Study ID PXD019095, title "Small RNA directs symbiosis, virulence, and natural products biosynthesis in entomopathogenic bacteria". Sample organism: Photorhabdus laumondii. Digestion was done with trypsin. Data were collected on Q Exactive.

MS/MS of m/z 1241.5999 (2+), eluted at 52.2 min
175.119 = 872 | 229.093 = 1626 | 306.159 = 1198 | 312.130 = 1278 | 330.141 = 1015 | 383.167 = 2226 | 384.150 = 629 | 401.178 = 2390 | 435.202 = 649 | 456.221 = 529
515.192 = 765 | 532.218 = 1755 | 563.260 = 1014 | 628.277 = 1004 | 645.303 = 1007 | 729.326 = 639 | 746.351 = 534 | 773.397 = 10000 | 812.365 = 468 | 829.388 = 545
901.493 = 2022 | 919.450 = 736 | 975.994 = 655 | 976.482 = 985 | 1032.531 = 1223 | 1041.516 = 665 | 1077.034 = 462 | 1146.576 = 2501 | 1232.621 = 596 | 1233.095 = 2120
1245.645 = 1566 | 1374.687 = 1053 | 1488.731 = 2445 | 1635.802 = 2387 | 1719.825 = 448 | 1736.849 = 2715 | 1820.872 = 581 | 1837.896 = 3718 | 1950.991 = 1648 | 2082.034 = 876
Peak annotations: y6 = 773.40, y15 = 1837.90, y14 = 1736.85, y9 = 1146.58, y12 = 1488.73, b4 = 401.18, y13 = 1635.80, b4-H2O = 383.17, p-NH3²⁺ = 1233.10, y7 = 901.49, b5 = 532.22, y16 = 1950.99, b2 = 229.09, y10 = 1245.65, b3-H2O = 312.13, y8 = 1032.53, y2 = 306.16, y11 = 1374.69, b3 = 330.14, y4 = 563.26, b6 = 645.30, b6-NH3 = 628.28, y16²⁺ 13C = 976.48, y17 = 2082.03, y1 = 175.12, b5-NH3 = 515.19, y15²⁺ = 919.45, y17²⁺ = 1041.52, y16²⁺ = 975.99, y3 = 435.20, b7-NH3 = 729.33, b4-NH3 = 384.15, y15-NH3 = 1820.87, b8-H2O = 829.39, b7 = 746.35, y18²⁺ = 1077.03, y14-NH3 = 1719.83
Best match: NNTAMLTTFNEVNMKPIQEMR
ID confidence: 99%
PTMs: none | Formula: C104H172N30O34S3 | Monoisotopic mass: 2481.1814 Da | Mass error: +1.5 ppm | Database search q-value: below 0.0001 | From protein: Dihydrolipoyllysine-residue succinyltransferase component of 2-oxoglutarate dehydrogenase complex (odhB, A0A6L9JJH7) | Precursor neutral mass: 2481.185 Da